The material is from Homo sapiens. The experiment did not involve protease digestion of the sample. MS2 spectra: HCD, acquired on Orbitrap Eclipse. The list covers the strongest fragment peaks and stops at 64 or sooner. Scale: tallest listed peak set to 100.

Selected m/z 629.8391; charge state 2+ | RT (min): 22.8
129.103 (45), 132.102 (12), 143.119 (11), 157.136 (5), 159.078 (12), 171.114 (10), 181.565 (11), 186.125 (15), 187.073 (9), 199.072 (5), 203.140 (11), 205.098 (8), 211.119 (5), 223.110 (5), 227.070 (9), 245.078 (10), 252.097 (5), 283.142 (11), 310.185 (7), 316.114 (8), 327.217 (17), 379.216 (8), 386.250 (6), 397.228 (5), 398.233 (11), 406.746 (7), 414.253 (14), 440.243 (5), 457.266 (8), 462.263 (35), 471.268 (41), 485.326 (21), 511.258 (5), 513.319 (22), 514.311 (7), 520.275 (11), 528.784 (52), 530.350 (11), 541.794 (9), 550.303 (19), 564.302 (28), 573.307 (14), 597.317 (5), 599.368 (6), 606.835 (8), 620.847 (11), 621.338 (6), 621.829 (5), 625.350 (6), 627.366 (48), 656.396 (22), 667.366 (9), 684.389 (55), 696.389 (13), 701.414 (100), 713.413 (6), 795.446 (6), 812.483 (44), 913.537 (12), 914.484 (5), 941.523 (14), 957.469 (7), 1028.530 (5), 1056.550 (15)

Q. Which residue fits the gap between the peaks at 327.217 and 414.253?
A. The two peaks differ by 87.036; this matches serine (S), residue mass 87.032.

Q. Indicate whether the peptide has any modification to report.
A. No, nothing to report.

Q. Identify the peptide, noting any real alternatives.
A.
* VARSVNGKEDAI, 99%

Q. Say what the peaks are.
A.
132.10	y1
143.12	a2
159.08	int. DA-CO
171.11	b2
186.13	int. GK
187.07	int. DA
203.14	y2
227.07	int. ED-H2O
245.08	int. ED
310.19	b3-NH3
327.22	b3
397.23	b4-NH3
398.23	b8-NH3^2
406.75	b8^2
414.25	b4
462.26	b9-H2O^2
471.27	b9^2
485.33	a5
513.32	b5
520.28	b10-NH3^2
528.78	b10^2
564.30	b11^2
599.37	a6
620.85	prec-H2O^2
621.34	prec-NH3^2
627.37	b6
656.40	a7
667.37	b7-NH3
684.39	b7
795.45	b8-NH3
812.48	b8
913.54	a9
914.48	y9-H2O
941.52	b9
1056.55	b10

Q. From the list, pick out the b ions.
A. b2, b3, b4, b5, b6, b7, b8, b9, b10 and b11.

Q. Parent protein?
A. Lactotransferrin (LTF, P02788), residues 275 to 286.